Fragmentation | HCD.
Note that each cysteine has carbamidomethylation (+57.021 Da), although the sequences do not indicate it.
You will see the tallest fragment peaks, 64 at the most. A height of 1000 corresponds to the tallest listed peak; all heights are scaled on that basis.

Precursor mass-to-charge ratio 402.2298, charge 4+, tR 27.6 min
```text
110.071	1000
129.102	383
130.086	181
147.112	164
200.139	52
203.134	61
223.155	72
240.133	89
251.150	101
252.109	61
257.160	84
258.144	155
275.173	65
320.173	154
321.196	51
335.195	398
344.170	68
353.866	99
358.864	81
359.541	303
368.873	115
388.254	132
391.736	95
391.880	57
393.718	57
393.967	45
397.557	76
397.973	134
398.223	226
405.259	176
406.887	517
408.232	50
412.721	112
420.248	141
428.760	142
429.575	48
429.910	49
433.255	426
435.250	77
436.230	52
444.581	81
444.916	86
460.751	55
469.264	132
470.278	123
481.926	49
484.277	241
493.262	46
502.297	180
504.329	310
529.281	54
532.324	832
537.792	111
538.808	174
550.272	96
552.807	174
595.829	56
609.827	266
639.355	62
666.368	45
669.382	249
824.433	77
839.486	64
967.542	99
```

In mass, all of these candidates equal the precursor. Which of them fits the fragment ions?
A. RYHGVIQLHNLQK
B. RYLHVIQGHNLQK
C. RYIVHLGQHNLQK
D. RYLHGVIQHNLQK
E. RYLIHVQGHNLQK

Answer: C (RYIVHLGQHNLQK). Matched ions (b and y): 15 for A, 23 for B, 26 for C, 19 for D and 20 for E.

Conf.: high, 99%
Interpreted peaks: imm(H) = 110.071; y1-H2O = 129.102; y1-NH3 = 130.086; y1 = 147.112; int(HL-CO) = 223.155; int(HL) = 251.150; int(HN) = 252.109; y2-H2O = 257.160; y2-NH3 = 258.144; y2 = 275.173; b2 = 320.173; b5^2 = 335.195; y9^3 = 358.864; b9^3 = 368.873; y3 = 388.254; b6^2 = 391.736; precursor-NH3^4 = 397.973; precursor-NH3^4 iso1 = 398.223; a3 = 405.259; b10^3 = 406.887; y7^2 = 412.721; b7^2 = 420.248; b3 = 433.255; int(HLGQ) = 436.230; b11^3 = 444.581; b11^3 iso1 = 444.916; y8-NH3^2 = 460.751; y8^2 = 469.264; b8^2 = 484.277; y4 = 502.297; a4 = 504.329; y9-NH3^2 = 529.281; b4 = 532.324; y9^2 = 537.792; b9^2 = 552.807; b10^2 = 609.827; y5 = 639.355; b11^2 = 666.368; b5 = 669.382; y7 = 824.433; b7 = 839.486; b8 = 967.542